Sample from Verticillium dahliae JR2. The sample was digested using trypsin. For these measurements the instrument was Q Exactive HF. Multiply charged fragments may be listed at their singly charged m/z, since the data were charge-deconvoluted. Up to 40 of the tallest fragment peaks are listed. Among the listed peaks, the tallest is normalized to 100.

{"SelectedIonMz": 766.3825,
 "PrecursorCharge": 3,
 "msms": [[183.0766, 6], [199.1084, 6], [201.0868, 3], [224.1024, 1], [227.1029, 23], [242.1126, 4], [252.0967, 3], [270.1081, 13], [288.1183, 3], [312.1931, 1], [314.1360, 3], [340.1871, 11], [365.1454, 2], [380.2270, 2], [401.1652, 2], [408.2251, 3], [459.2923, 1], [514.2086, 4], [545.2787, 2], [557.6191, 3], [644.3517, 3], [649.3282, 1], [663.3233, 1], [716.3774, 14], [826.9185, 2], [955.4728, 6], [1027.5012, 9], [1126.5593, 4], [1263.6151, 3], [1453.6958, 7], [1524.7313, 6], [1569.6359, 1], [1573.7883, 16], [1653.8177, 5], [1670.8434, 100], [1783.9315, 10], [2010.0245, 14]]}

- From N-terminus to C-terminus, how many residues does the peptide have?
  Residue count: 21.

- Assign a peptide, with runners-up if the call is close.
  [Acetyl]-ASSPELPPNVHVSSHPC[Carbamidomethyl]LQAK
Estimated confidence: 99%

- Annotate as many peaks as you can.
  - 1670.8434: y15
- 227.1029: internal PE
- 1573.7883: y14
- 716.3774: y6
- 2010.0245: y18
- 270.1081: b3-H2O
- 340.1871: internal PEL
- 1783.9315: y16
- 1027.5012: y9
- 199.1084: internal PE-CO
- 183.0766: b2-H2O
- 1653.8177: y15-NH3
- 514.2086: b5
- 1126.5593: y10
- 408.2251: internal PPNV
- 314.1360: internal SPE
- 201.0868: b2
- 1263.6151: y11
- 644.3517: internal PPNVHV
- 288.1183: b3
- 545.2787: internal PPNVH
- 401.1652: internal SSPE
- 826.9185: y15-H2O²⁺
- 459.2923: y4

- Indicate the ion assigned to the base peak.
  The signal at m/z 1670.8434 corresponds to y15, namely the last 15 residues (PPNVHVSSHPCLQAK), charge 1+.

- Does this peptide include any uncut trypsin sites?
  No missed sites.

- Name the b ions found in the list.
  b2, b3 and b5.

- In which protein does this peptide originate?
  uracil phosphoribosyltransferase (BJF96_g1845, A0A2J8FIA5), residues 2 to 22.